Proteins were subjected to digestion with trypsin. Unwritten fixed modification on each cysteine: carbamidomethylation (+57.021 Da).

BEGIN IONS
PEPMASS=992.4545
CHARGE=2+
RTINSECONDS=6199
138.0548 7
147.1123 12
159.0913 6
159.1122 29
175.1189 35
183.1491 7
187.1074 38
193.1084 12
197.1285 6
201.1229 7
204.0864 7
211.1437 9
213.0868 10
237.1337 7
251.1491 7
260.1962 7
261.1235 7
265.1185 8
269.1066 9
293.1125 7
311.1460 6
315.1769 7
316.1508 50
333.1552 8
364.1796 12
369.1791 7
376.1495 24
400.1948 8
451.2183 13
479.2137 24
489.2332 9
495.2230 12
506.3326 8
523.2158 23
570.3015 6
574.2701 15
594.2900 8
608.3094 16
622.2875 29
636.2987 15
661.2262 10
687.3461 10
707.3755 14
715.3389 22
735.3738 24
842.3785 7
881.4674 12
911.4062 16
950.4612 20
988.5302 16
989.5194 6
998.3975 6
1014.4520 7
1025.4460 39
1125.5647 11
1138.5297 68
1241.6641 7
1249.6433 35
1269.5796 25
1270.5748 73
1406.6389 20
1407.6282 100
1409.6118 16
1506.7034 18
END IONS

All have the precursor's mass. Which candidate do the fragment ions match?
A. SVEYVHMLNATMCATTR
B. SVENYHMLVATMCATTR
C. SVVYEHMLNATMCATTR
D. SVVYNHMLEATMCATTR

A; SVEYVHMLNATMCATTR.

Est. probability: 99%
Peak annotations: 159.1122 a2; 175.1189 y1; 187.1074 b2; 316.1508 b3; 400.1948 internal YVH; 451.2183 a4; 479.2137 b4; 687.3461 a6; 715.3389 b6; 911.4062 y8; 1025.4460 y9; 1138.5297 y10; 1269.5796 y11; 1406.6389 y12